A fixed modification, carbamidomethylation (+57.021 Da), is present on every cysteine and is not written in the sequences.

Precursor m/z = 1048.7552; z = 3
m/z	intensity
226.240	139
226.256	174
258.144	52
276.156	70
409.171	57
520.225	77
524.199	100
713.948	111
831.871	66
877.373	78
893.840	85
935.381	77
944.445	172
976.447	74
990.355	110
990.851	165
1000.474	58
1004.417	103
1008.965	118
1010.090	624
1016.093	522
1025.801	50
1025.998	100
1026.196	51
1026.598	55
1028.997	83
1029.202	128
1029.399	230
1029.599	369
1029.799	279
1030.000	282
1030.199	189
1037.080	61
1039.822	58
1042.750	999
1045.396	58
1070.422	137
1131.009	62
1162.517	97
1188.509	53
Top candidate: EIS(+79.97)DDEDEDEPKKENEGEVEEVDEEK
Posterior probability: 90%
Chemical formula: C123H191N30O64P
Monoisotopic mass: 3143.2351 Da
Mass error: +2.8 ppm
Explained intensity: 38%
Backbone bonds with an ion: 10 of 25
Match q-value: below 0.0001
Neutral mass: 3143.244 Da
Peak labels:
y2-H2O: 258.144
y2: 276.156
y4: 520.225
y14(2+): 831.871
y7: 877.373
y16(2+): 944.445
y8: 976.447
y17(2+): 1008.965
prec-H3PO4(3+): 1016.093
prec-H2O(3+): 1042.750
y19(2+): 1131.009
y10: 1162.517
y20(2+): 1188.509

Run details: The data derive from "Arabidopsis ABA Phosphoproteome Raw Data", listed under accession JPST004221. The sample under study is from Arabidopsis thaliana. The sample: strain: Col-0; genotype: wild type; material: shoot; treatment: abscisic acid (ABA); dose: 50 µM; time: 90 min; extract: phosphopeptide enrichment (HAMMOC). The enzyme used for digestion was trypsin. How were the spectra acquired? On Q Exactive, using HCD.